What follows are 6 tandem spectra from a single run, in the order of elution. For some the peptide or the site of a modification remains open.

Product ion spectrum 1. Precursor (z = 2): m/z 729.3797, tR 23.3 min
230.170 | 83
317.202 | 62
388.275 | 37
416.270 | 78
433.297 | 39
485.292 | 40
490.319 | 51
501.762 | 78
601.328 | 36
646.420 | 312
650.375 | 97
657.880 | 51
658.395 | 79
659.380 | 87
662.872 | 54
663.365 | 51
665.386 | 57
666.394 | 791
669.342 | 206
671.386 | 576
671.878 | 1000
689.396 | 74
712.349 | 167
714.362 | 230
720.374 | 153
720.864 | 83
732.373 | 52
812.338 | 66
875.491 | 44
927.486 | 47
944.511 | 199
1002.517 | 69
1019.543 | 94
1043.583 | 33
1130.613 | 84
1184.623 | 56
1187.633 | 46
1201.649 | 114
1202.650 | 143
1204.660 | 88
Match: (+229.16)-SVS(+79.97)NDRNK(+229.16)
Conf.: 99%
Share of listed intensity explained: 26% | Organism: Plasmodium falciparum | Residues whose order the peaks leave open: N4-D5, N7-K8
Labelled peaks: cleaved tag 230.170, b1 317.202, a2 388.275, b2 416.270, b3-H3PO4 485.292, y2 490.319, y3 646.420, b5-H3PO4 714.362, precursor-H2O 2+ 720.374, precursor-NH3 2+ 720.864, b5 812.338, y5 875.491, y6-H3PO4 944.511, y7-H3PO4 1043.583

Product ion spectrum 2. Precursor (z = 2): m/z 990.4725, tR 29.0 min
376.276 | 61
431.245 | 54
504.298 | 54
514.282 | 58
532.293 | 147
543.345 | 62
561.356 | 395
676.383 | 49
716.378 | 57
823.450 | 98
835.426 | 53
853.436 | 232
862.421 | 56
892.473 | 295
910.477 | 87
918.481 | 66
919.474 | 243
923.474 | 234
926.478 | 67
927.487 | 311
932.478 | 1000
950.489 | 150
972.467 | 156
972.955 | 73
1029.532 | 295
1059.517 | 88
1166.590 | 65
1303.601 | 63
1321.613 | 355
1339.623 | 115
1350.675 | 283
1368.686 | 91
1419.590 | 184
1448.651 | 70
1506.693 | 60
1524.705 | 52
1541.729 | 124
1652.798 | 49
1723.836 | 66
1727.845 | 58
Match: (+229.16)-SNTPSHHS(+79.97)FDNAK(+229.16)
Conf.: 99%
Share of listed intensity explained: 50% | Organism: Plasmodium falciparum | Residues whose order the peaks leave open: S1-N2, P4-S5, H7-S8, N11-A12
Labelled peaks: y1 376.276, b2 431.245, a3 504.298, b3-H2O 514.282, b3 532.293, y3-H2O 543.345, y3 561.356, y4 676.383, b5 716.378, y5 823.450, b6-H2O 835.426, b6 853.436, y6-H3PO4 892.473, y7-H3PO4 1029.532, b8-H3PO4 1059.517, y8-H3PO4 1166.590, b10-H3PO4 1321.613, y10-H3PO4 1350.675, b10 1419.590, y10 1448.651, b12-H3PO4 1506.693

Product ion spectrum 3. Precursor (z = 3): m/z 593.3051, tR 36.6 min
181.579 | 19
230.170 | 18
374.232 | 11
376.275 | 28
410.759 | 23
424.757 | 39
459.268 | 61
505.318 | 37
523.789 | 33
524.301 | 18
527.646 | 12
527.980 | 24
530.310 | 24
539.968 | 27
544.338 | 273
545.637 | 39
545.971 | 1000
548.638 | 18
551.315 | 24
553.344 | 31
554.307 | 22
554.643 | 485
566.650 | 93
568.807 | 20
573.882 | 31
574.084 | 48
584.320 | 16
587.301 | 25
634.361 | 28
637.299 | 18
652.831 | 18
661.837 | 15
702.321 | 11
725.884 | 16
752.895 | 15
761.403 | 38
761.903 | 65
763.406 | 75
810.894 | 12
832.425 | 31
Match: (+229.16)-K(+229.16)C(+57.02)TS(+79.97)EEEK(+229.16)
Conf.: 90%
Share of listed intensity explained: 15% | Organism: Plasmodium falciparum | Residues whose order the peaks leave open: K1-C2
Labelled peaks: cleaved tag 230.170, b2 2+ 374.232, y1 376.275, b3 2+ 424.757, b4-H3PO4 2+ 459.268, y2 505.318, b5-H3PO4 2+ 523.789, precursor-H2O 3+ 587.301, y3 634.361, b6 2+ 637.299, b7-H3PO4 2+ 652.831, y4 763.406, y5-H3PO4 832.425

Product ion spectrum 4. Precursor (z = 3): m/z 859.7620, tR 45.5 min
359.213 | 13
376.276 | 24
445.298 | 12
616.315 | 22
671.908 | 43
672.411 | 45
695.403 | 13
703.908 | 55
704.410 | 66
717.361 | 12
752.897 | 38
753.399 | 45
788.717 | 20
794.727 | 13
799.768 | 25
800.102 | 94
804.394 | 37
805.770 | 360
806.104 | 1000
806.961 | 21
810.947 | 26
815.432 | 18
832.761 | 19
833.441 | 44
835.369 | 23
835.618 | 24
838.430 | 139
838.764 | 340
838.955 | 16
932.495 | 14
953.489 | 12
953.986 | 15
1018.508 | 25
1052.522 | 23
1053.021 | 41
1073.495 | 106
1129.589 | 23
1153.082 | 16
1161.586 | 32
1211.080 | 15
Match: (+229.16)-EQETSPGDSM(+15.99)LQK(+229.16)ES(+79.97)K(+229.16)
Conf.: 85%
Share of listed intensity explained: 35% | Organism: Plasmodium falciparum | Residues whose order the peaks leave open: Q2-E3, P6-D8, S9-K13, E14-S15
Labelled peaks: b1 359.213, y1 376.276, y2-H3PO4 445.298, b3 616.315, y8-H3PO4 2+ 703.908, y8-H3PO4 2+ isotope 704.410, b4 717.361, y8 2+ 752.897, y8 2+ isotope 753.399, b5 804.394, precursor-CH4SO 3+ 838.430, precursor-CH4SO 3+ isotope 838.764, y13-H3PO4 2+ 932.495, b13 2+ 953.489, b13 2+ isotope 953.986, b15-H3PO4 2+ 1052.522, b15-H3PO4 2+ isotope 1053.021, b8 1073.495

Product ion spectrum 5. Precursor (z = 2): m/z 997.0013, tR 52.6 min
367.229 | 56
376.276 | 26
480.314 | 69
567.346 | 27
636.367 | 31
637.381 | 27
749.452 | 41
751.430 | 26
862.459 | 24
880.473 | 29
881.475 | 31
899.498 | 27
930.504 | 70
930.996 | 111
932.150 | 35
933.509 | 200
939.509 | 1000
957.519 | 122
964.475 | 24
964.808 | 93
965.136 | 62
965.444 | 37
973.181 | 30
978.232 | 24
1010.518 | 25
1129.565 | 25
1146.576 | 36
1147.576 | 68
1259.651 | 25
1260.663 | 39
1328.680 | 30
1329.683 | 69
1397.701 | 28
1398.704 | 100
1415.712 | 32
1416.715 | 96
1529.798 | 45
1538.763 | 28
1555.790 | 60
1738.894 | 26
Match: (+229.16)-HISS(+79.97)IHEENNFK(+229.16)
Conf.: 98%
Share of listed intensity explained: 19% | Organism: Plasmodium falciparum | Residues whose order the peaks leave open: H6-E7, N10-F11
Labelled peaks: b1 367.229, y1 376.276, b2 480.314, b3 567.346, b4-H3PO4 636.367, y3 637.381, b5-H3PO4 749.452, y4 751.430, y5-H2O 862.459, y5 880.473, y5 isotope 881.475, y7 1146.576, y8 1259.651, y8 isotope 1260.663, y9-H3PO4 1328.680, y10-H3PO4 1415.712

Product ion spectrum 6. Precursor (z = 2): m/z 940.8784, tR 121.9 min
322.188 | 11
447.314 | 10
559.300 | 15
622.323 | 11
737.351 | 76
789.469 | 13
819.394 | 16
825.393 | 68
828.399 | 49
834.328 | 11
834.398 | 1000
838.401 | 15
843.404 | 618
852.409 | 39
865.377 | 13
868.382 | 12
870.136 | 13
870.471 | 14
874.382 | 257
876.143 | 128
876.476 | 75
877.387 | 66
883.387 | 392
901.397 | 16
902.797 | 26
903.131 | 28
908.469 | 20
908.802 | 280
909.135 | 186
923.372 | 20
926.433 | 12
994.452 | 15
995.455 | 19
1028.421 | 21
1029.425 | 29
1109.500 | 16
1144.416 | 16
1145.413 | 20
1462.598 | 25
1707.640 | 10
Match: (+229.16)-NMFDTS(+79.97)SNS(+79.97)SVFR
Conf.: 25%
Next best: (+229.16)-NMFDTS(+79.97)SNSS(+79.97)VFR [25%]; (+229.16)-NMFDTSS(+79.97)NS(+79.97)SVFR [15%]; (+229.16)-NMFDTSS(+79.97)NSS(+79.97)VFR [15%]
These differ only in where the modification sits.
Labelled peaks, assuming the first: y2 322.188, b3 622.323, b4 737.351, b5 838.401, b7-H3PO4 994.452, y9 1144.416, y9 isotope 1145.413

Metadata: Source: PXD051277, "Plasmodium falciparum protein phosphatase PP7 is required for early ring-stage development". The analysed material came from Plasmodium falciparum 3D7. Saponin-lysed schizont pellets, urea lysis, LysC/trypsin digestion, TMT10plex labelling and pooling, SMOAC (TiO2 then Fe-NTA) phosphopeptide enrichment, basic reversed-phase fractionation; Orbitrap Eclipse with HCD MS2 or SPS-MS3 acquisition. Experimental condition: strain: 3D7 DiCre PP7-HA:loxP; material: schizonts (saponin-lysed parasite pellet); medium: RPMI 1640 with Albumax II in human erythrocytes; extract: SMOAC phosphopeptide enrichment, basic reversed-phase fractionation; tmt channels: vehicle (DMSO) vs rapamycin-induced PP7 disruption, 5 each; fraction: fraction 4. Protease: trypsin. These are CID spectra acquired on Orbitrap Eclipse.